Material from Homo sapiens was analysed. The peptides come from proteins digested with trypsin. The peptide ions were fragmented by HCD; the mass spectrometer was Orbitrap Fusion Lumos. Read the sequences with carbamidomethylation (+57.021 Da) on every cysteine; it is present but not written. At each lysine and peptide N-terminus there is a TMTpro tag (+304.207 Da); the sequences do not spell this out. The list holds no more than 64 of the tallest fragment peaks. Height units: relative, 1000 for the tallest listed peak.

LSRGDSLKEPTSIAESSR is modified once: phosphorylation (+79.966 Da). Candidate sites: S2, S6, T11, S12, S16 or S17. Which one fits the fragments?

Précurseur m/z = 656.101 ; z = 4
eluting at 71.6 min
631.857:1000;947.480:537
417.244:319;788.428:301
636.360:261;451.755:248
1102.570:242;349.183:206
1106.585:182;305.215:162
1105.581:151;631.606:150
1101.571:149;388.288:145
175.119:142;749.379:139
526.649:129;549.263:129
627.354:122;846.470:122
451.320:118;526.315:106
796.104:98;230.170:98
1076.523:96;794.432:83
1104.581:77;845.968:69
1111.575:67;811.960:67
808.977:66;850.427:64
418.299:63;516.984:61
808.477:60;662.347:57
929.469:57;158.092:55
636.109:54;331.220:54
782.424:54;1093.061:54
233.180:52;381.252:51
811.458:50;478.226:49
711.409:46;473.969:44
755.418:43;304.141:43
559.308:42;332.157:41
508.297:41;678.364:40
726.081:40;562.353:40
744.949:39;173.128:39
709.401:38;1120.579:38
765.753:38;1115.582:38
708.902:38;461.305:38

S6 is the site: LSRGDS[Phospho]LKEPTSIAESSR. The ion evidence from b3^2 at 331.220 and b5^2 at 417.244 matches a modified S6 and not a modification on S2. What is seen for y8 at 850.427, y9 at 947.480 and y10 at 1076.523 fits S6 and does not fit T11. S6 accounts for y7 at 749.379, y9 at 947.480 and y10 at 1076.523, which S12 cannot do.

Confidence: almost certain, 99%
Assigned peaks:
158.09,y1-NH3
175.12,y1
305.22,tag ion
331.22,b3^2
332.16,y3-NH3
349.18,y3
417.24,b5^2
418.30,b1
451.76,b6-H3PO4^2
478.23,y4
508.30,b7-H3PO4^2
549.26,y5
631.61,parent-H3PO4^4
662.35,y6
749.38,y7
811.46,y12^2
811.96,y12^2 13C
845.97,y13-H3PO4^2
846.47,y13-H3PO4^2 13C
850.43,y8
929.47,y9-H2O
947.48,y9
1076.52,y10